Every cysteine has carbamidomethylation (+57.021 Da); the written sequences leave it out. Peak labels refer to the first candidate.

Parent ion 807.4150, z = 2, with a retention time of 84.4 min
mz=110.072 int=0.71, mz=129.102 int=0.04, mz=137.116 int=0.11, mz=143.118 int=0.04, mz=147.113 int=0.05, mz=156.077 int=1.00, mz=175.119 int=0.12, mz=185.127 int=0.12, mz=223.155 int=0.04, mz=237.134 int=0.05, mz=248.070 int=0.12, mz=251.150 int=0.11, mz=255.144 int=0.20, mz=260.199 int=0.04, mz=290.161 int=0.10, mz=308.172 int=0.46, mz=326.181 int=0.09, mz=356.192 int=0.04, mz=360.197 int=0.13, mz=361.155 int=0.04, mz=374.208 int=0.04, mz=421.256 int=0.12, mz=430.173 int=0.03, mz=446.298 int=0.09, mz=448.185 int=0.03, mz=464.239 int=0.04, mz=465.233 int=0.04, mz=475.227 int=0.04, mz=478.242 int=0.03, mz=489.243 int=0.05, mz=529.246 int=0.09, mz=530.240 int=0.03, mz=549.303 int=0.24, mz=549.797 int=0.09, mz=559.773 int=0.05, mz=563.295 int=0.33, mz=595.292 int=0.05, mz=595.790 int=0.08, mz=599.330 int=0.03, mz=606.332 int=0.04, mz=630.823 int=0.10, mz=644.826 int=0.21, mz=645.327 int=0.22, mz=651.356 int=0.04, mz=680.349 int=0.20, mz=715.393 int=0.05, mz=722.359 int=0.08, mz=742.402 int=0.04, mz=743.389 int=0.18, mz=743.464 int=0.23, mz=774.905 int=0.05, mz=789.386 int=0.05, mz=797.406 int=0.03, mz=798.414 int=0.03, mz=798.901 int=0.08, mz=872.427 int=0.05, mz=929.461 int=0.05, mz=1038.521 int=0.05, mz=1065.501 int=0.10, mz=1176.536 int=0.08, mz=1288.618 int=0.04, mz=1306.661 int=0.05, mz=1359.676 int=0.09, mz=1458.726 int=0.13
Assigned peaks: 156.08: y1 +H, 255.14: y2 +V, 326.18: y3 +A, 489.24: y4 +Y, 742.40: y7 +GPV, 1065.50: y10 +GHE, 1306.66: y12 +LQ, 722.36: y13^2+ +H, 308.17: b3 +AVH, 421.26: b4 +L, 606.33: b6 +QG, 743.39: b7 +H, 872.43: b8 +E, 929.46: b9 +G, 465.23: b9^2+, 563.30: b11^2+ +PV, 1288.62: b12 +Y, 644.83: b12^2+, 1359.68: b13 +A, 680.35: b13^2+, 1458.73: b14 +V, 237.13: y2-H2O, 1176.54: y11-NH3, 645.33: y12-NH3^2+, 290.16: b3-H2O, 143.12: a2, 798.41: precursor-H2O^2+, 798.90: precursor-NH3^2+, 223.16: int. HL-CO, 251.15: int. HL, 110.07: imm. H
Proposed peptide: AVHLQGHEGPVYAVH
ID confidence: 0.99
Calculated mass: 1612.8110 Da
Error: +2.7 ppm
Bond coverage: 12 of 14
From protein: Elongator complex protein 2 (ELP2, Q6IA86)
Location: 100-114
Neutral mass: 1612.815 Da
Order not fixed by the main ion series: A1-V2, P10-V11

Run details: The material is from Homo sapiens. Sample conditions: material: formalin-fixed paraffin-embedded tumor tissue; clinical group: diffuse large B-cell lymphoma; mixed: patient tumor and super-SILAC cell line standard; extract: tryptic peptides, strong anion exchange fractionation. Fragmentation method: HCD.